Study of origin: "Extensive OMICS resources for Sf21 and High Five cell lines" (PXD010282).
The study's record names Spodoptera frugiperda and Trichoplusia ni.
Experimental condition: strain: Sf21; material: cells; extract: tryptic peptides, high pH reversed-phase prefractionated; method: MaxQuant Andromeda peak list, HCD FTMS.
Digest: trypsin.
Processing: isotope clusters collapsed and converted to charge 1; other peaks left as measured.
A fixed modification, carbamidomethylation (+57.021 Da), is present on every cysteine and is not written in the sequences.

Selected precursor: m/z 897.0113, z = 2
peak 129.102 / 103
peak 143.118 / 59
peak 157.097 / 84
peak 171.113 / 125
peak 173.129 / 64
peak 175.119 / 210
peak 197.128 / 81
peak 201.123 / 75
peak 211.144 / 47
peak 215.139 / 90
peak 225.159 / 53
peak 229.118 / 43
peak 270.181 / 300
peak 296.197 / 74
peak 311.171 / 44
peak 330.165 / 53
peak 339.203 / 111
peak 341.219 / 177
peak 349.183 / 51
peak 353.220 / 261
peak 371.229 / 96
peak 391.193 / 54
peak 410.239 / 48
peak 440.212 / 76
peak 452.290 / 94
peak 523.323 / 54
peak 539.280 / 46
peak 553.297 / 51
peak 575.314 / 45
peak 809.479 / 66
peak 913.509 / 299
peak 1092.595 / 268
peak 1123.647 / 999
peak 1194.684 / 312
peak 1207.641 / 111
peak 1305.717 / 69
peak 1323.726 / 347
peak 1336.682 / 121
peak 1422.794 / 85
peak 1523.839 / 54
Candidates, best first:
1. GVLTVEAPLPQLAITDR | 0.99
PTMs: none
Elemental formula: C80H137N21O25
Theoretical neutral mass: 1792.0094 Da
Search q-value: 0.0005
Precursor neutral mass: 1792.008 Da
Order not shown by the fragments: G1-V2, P8-L9, P10-L12, A13-I14, T15-D16
Fragment annotation: a2 129.102, b2 157.097, internal TV-CO 173.129, y1 175.119, internal LT-H2O 197.128, internal TV 201.123, internal PL 211.144, internal LT 215.139, internal VE 229.118, b3 270.181, internal TVE 330.165, internal LPQ 339.203, b4-H2O 353.220, b4 371.229, y3 391.193, internal PQLA 410.239, b5-H2O 452.290, internal PQLAI 523.323, y5 575.314, y8 913.509, y10 1123.647, y11 1194.684, y12-H2O 1305.717, y12 1323.726, y13 1422.794, y14 1523.839